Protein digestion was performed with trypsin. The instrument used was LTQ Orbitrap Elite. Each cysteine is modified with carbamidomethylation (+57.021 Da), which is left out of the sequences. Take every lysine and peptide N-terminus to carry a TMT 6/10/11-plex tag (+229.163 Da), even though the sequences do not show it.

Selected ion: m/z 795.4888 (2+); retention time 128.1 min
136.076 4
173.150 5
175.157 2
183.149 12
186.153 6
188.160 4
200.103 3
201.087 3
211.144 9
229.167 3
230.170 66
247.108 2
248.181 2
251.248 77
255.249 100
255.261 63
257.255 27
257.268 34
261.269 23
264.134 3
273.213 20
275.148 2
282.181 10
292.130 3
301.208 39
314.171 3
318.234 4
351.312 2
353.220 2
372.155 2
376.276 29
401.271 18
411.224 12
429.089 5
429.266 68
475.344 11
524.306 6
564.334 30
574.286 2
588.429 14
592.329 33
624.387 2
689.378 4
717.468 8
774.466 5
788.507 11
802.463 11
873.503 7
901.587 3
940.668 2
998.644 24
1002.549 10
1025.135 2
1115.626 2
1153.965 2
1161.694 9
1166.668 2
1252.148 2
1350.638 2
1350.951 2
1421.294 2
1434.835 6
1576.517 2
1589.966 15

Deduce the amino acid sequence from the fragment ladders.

Precursor neutral mass is 1588.963 Da (m/z 795.4888, charge state 2+).

Stepping through the y ions from the C-terminus, beginning from water plus a proton (19.018):
y1 376.276: +357.258 = K(+229.16)
y2 475.344: +99.068 = V
y3 588.429: +113.085 = L/I
y4 717.468: +129.039 = E
y5 788.507: +71.039 = A
y6 901.587: +113.080 = L/I
y7 998.644: +97.057 = P
How far from the last y ion to MH+? 591.33 = a gap that this step does not resolve

b series read N-terminus first; origin at a proton (1.007):
b1 301.208: +300.201 = A with the terminal +229.16
b2 429.266: +128.058 = Q
b3 592.329: +163.063 = Y
b4 689.378: +97.049 = P
b5 802.463: +113.085 = L/I
b6 873.503: +71.040 = A
b7 1002.549: +129.046 = E
b8 1115.626: +113.077 = L/I
Gap between the last b ion and the whole peptide (MH+, less water): 456.33 = a gap that may be K(+229.16) + V (this step gives no order)

The matched peptide reads AQYPIAELVK and has a calculated mass of 1588.959 Da. The masses do not tell L from I, so that choice is not read from the ladders.

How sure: very high, 99%
Identified fragments:
| m/z | ion |
|---|---|
| 429.266 | b2 |
| 230.170 | tag ion |
| 301.208 | b1 |
| 592.329 | b3 |
| 564.334 | a3 |
| 376.276 | y1 |
| 998.644 | y7 |
| 273.213 | a1 |
| 401.271 | a2 |
| 1589.966 | precursor |
| 588.429 | y3 |
| 411.224 | int PIAE |
| 788.507 | y5 |
| 475.344 | y2 |
| 802.463 | b5 |
| 1002.549 | b7 |
| 282.181 | int PIA |
| 717.468 | y4 |
| 873.503 | b6 |
| 524.306 | int PIAEL |
| 774.466 | a5 |
| 689.378 | b4 |
| 136.076 | imm(Y) |
| 314.171 | int IAE |
| 901.587 | y6 |
| 1115.626 | b8 |